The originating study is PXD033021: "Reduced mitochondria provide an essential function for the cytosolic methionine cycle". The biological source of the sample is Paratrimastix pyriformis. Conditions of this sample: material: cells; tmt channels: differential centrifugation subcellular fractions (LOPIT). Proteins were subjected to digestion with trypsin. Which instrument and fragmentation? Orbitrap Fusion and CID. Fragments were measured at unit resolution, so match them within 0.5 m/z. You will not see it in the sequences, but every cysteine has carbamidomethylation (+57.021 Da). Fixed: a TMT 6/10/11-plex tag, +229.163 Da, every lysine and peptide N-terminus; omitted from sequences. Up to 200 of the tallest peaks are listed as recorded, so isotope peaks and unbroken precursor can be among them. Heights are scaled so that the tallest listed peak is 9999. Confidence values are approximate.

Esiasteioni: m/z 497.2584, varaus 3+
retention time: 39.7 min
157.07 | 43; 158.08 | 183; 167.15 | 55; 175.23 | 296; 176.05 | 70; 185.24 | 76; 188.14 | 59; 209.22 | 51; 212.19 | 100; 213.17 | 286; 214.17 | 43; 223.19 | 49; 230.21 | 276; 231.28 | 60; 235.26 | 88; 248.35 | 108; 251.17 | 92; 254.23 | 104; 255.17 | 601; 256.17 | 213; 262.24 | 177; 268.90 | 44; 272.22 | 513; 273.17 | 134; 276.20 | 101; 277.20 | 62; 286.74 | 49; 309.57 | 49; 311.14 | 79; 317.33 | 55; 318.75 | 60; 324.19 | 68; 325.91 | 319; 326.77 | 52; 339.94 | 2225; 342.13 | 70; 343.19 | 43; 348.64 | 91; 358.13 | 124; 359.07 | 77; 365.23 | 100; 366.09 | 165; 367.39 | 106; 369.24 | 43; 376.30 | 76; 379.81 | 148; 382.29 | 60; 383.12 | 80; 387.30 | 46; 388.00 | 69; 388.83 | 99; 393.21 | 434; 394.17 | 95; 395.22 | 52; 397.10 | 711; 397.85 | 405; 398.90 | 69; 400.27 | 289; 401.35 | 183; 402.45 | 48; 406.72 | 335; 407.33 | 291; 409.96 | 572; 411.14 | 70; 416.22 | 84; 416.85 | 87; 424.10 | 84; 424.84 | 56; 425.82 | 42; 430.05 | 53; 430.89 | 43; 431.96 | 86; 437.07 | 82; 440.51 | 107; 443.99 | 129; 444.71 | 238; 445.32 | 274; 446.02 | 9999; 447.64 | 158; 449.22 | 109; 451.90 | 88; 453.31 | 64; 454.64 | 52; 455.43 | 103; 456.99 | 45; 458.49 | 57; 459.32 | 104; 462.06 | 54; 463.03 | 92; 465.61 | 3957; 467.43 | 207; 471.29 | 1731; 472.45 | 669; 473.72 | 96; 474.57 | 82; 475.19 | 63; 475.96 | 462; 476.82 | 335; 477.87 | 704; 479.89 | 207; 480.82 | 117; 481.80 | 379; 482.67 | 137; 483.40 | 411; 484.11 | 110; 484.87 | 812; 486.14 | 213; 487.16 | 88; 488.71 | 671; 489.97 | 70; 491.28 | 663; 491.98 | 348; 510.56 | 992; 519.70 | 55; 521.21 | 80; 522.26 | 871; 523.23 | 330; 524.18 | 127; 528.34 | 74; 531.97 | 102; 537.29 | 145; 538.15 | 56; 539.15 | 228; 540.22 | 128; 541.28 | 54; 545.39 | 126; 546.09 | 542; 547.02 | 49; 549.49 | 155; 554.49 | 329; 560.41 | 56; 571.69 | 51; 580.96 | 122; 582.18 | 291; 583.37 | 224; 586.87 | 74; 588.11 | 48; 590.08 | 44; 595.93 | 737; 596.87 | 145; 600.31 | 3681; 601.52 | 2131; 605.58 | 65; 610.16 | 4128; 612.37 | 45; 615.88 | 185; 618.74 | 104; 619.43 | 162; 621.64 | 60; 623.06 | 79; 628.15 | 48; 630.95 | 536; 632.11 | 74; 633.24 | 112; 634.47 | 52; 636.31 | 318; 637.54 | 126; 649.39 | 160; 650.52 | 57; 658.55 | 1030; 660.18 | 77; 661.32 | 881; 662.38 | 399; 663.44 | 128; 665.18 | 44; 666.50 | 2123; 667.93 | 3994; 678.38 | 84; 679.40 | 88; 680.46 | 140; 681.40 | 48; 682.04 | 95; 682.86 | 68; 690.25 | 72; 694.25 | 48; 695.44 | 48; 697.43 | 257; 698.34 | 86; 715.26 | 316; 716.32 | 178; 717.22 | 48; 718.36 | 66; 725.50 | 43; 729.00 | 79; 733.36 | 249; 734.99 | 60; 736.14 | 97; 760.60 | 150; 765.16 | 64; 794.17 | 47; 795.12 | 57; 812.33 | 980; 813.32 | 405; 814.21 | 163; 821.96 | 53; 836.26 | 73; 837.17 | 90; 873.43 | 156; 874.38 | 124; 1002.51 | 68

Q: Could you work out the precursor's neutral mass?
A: M = (m/z − 1.00728) × 3 = 1488.753 Da.

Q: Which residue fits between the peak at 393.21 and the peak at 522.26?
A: Peak-to-peak difference 129.05; matches glutamate (E), residue mass 129.04.

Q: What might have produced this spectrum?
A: YERPDEAQPR (confident, 99%)

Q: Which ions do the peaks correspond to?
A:
| m/z | ion |
|---|---|
| 175.23 | y1 +R |
| 272.22 | y2 +P |
| 400.27 | y3 +Q |
| 471.29 | y4 +A |
| 600.31 | y5 +E |
| 715.26 | y6 +D |
| 812.33 | y7 +P |
| 406.72 | y7^2+ |
| 484.87 | y8^2+ +R |
| 393.21 | b1 +Y |
| 522.26 | b2 +E |
| 339.94 | b3^2+ +R |
| 446.02 | b5^2+ +PD |
| 510.56 | b6^2+ +E |
| 610.16 | b8^2+ +AQ |
| 658.55 | b9^2+ +P |
| 255.17 | y2-17 |
| 661.32 | b3-17 |
| 394.17 | b1 isotope |
| 472.45 | y4 isotope |
| 523.23 | b2 isotope |
| 662.38 | b3-17 isotope |
| 716.32 | y6 isotope |
| 813.32 | y7 isotope |

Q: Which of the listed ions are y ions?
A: y1, y2, y3, y4, y5, y6, y7 and y8.

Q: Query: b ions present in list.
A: b1, b2, b3, b5, b6, b8 and b9.

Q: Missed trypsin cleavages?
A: No site was missed.